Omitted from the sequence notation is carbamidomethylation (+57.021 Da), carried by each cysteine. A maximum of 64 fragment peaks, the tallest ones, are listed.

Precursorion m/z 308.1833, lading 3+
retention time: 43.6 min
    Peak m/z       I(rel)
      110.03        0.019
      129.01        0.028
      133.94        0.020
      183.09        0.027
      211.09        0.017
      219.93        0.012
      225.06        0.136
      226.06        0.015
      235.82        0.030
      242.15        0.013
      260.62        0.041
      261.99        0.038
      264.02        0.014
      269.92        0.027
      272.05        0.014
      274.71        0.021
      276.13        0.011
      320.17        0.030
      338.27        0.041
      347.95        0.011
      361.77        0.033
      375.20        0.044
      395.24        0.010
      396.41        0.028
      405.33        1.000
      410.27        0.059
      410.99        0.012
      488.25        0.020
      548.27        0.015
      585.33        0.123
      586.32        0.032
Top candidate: LSHPLIKD
Est. probability: 99%
Modified residues: none
Monoisotopic mass: 921.5284 Da
Bonds covered: 7 of 7
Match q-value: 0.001
Source protein: Spermidine synthase (SPBC12C2.07c, Q09741)
Precursor neutral mass: 921.528 Da
Stretches of unproven order: none
Assigned peaks:
* 133.94 = y1
* 261.99 = y2
* 375.20 = y3
* 488.25 = y4
* 585.33 = y5
* 361.77 = y6²⁺
* 405.33 = y7²⁺
* 338.27 = b3
* 548.27 = b5
* 274.71 = b5²⁺
* 183.09 = b2-H2O
* 320.17 = b3-H2O
* 586.32 = y5 13C

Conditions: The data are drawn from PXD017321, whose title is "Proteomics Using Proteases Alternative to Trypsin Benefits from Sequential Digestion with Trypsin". Material from Schizosaccharomyces pombe OY26 was analysed. Sample conditions: strain: oy26; material: whole cell lysate; extract: in-gel digest with GluC. Proteolysis: Glu-C. The spectra come from LTQ Orbitrap Elite, and fragmentation was by CID. Fragment m/z values are accurate only to about 0.5.